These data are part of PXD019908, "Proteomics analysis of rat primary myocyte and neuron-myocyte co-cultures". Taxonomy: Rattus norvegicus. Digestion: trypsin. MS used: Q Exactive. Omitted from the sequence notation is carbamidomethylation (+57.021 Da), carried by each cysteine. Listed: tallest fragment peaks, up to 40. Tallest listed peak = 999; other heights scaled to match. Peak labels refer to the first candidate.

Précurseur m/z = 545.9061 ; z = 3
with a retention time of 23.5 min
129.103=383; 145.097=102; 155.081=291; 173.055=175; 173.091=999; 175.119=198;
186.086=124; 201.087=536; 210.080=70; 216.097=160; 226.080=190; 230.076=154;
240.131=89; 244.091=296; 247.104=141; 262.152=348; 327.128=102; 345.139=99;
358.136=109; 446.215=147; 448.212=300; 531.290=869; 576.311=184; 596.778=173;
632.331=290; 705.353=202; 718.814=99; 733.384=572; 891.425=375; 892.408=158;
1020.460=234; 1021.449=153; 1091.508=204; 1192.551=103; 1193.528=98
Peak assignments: y1 = 175.119 | y2 = 262.152 | y4 = 448.212 | y5 = 576.311 | y6 = 705.353 | y8 = 891.425 | y8^2+ = 446.215 | y9 = 1020.460 | y10 = 1091.508 | y11 = 1192.551 | y11^2+ = 596.778 | b2 = 201.087 | y4-NH3^2+ = 216.097 | a2 = 173.091 | int EN-H2O = 226.080 | int EN = 244.091 | int NET-H2O = 327.128 | int NET = 345.139
Sequence: AENETAEGEEKGESR
Reliability: very strong, 99%
Mods: none; Calculated mass: 1634.7020 Da; Precursor mass error: -3.4 ppm; Bond coverage: 10 of 14; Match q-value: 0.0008; Protein match: Non-muscle caldesmon (Cald1, Q62736); Position in protein: 136-150; Species: Rattus norvegicus; Neutral mass: 1634.696 Da; Residues the ladder does not order: A1-E2, N3-E4, G8-E9, G12-E13